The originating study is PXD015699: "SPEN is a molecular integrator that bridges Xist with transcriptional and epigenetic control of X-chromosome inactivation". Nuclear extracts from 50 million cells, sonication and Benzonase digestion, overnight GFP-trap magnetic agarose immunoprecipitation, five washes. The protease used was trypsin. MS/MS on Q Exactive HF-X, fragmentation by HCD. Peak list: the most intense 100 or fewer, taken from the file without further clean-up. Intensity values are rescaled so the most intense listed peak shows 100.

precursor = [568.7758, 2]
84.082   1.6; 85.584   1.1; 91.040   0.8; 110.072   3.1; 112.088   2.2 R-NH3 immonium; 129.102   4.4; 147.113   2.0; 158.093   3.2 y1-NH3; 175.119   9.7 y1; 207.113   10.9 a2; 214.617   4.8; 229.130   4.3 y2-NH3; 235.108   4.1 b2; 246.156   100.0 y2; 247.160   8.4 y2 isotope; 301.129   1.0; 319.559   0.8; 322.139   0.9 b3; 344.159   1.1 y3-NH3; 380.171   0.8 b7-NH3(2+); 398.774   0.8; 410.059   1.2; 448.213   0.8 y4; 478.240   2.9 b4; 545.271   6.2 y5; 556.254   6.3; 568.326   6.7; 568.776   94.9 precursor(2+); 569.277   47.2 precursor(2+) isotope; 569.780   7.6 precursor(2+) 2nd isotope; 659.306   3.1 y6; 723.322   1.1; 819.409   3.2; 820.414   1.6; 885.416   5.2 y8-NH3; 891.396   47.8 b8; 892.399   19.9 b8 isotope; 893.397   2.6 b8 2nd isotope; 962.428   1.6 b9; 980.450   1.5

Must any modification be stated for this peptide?
No, none to report.

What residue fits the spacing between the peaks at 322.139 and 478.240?
The residue matching the gap of 156.101 is arginine (R), residue mass 156.101.

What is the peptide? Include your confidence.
{"SFSRNPSDAR": 0.99}